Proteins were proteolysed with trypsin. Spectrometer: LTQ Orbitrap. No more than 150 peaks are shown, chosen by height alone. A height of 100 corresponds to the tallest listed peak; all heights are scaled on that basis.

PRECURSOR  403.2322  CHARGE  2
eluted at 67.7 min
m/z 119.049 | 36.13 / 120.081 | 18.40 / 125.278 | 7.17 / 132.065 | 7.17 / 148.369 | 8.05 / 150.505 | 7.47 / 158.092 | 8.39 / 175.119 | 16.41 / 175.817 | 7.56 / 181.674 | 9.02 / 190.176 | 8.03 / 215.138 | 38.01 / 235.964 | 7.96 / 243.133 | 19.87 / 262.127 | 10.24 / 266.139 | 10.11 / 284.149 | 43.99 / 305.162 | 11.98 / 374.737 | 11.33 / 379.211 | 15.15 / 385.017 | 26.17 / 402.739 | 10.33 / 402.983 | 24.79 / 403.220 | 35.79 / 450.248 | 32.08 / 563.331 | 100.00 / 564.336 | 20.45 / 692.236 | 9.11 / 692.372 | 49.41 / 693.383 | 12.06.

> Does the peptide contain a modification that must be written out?
No, none.

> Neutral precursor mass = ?
By the relation M = (m/z − 1.00728) × 2, M is 804.450 Da.

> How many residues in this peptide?
7 residues.

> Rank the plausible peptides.
IELAGFR
ID confidence: 99%

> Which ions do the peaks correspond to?
175.119 [y1]; 379.211 [y3]; 450.248 [y4]; 563.331 [y5]; 692.372 [y6]; 243.133 [b2]; 158.092 [y1-NH3]; 305.162 [y2-NH3]; 215.138 [a2]; 120.081 [immonium F]; 564.336 [y5 isotope]

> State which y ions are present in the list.
y1, y3, y4, y5 and y6.

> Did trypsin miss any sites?
None.